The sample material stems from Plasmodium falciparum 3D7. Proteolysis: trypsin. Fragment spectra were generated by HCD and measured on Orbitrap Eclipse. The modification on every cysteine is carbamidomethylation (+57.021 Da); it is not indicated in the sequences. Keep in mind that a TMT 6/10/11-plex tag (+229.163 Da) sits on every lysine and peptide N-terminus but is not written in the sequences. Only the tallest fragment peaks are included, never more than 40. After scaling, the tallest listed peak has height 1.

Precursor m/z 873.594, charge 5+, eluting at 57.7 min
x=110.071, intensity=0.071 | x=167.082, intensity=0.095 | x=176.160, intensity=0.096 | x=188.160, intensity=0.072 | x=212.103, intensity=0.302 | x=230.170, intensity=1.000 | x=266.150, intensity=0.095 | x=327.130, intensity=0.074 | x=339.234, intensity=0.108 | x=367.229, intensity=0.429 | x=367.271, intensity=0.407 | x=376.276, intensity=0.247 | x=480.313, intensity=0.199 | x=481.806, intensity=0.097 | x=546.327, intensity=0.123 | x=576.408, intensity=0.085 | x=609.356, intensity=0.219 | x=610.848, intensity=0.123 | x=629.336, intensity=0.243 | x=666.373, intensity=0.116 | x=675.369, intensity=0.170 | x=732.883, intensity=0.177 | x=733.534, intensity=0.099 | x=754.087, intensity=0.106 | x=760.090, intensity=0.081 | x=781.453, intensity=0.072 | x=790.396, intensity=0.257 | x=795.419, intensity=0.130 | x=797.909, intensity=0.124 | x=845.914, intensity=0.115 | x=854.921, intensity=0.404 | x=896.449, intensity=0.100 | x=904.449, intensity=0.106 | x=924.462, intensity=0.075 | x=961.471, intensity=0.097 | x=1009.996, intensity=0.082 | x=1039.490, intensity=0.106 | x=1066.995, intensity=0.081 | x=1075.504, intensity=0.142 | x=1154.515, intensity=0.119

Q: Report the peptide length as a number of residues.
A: Residue count: 28.

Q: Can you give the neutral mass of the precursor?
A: Multiplying (m/z − 1.00728) by 5 gives a neutral mass of 4362.934 Da.

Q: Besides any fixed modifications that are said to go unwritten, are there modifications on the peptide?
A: Yes, specifically phosphorylation on T9 and phosphorylation on T12.

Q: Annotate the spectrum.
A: tag ion 230.170, b1 367.229, y2^2 367.271, y10^2 854.921, PN internal 212.103, y9^2 790.396, y1 376.276, b3 609.356, b2 480.313, y8^2 732.883, y7^2 675.369, b5 795.419, b10-H3PO4^2 797.909, y5^2 546.327, y6^2 610.848, b8 1154.515, b4 666.373, y10-H2O^2 845.914, a1 339.234, y11^2 904.449, b7 1039.490, y2 733.534, y12^2 961.471, y4^2 481.806, y13^2 1009.996, b6 924.462, NDP internal 327.130, immonium H 110.071

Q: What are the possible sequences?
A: {"HLEGEEDDT[+79.9663]KNT[+79.9663]ENDPNVEDDEEENDKK": "99%"}

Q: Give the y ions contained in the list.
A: y1, y2, y4, y5, y6, y7, y8, y9, y10, y11, y12 and y13.

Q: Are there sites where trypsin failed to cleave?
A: Missed cleavages: 2; C-terminal to K10 and K27.